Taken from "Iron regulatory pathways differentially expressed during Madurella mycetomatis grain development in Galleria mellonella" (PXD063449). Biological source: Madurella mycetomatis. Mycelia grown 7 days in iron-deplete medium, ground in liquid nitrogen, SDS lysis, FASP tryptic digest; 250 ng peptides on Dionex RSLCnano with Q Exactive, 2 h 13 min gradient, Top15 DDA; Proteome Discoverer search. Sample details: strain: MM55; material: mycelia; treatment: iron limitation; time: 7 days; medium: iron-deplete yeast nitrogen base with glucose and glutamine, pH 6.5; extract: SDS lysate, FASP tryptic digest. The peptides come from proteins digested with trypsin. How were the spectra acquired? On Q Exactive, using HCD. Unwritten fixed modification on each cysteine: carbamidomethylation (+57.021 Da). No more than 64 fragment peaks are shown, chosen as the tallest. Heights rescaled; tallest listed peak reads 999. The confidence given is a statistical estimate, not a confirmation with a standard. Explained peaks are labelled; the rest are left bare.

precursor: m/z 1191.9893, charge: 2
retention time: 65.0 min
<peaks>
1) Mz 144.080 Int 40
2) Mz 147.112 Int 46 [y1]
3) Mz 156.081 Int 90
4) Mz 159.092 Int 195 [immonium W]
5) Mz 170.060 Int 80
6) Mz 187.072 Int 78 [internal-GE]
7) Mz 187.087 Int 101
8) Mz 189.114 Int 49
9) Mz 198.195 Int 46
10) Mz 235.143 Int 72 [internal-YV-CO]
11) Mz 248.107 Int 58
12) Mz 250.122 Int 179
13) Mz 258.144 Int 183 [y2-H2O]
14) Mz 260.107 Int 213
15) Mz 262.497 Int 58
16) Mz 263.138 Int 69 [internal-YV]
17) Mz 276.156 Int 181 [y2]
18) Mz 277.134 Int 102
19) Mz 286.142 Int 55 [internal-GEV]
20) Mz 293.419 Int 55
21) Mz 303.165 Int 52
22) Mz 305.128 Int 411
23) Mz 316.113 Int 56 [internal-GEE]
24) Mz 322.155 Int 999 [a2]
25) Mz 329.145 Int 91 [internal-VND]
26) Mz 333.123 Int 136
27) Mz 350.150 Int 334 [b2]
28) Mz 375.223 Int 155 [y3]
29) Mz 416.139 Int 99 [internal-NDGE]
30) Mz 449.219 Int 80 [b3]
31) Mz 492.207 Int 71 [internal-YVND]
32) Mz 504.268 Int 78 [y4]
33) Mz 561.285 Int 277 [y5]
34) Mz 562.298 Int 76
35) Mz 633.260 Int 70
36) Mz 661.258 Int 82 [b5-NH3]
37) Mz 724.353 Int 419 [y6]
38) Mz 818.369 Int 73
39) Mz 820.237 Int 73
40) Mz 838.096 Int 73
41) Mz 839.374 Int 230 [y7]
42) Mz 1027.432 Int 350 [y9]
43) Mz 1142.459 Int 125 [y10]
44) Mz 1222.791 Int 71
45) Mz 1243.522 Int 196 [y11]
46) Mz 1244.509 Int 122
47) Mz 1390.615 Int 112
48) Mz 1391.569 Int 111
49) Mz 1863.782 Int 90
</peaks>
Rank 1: WYVNDGEEFTDGMDYGEVEK
P(correct): 99%
Other candidates: none in contention
Elemental formula: C105H143N23O39S; Calculated monoisotopic mass: 2381.9634 Da; Backbone bonds with an ion: 12 of 19; Species: Madurella mycetomatis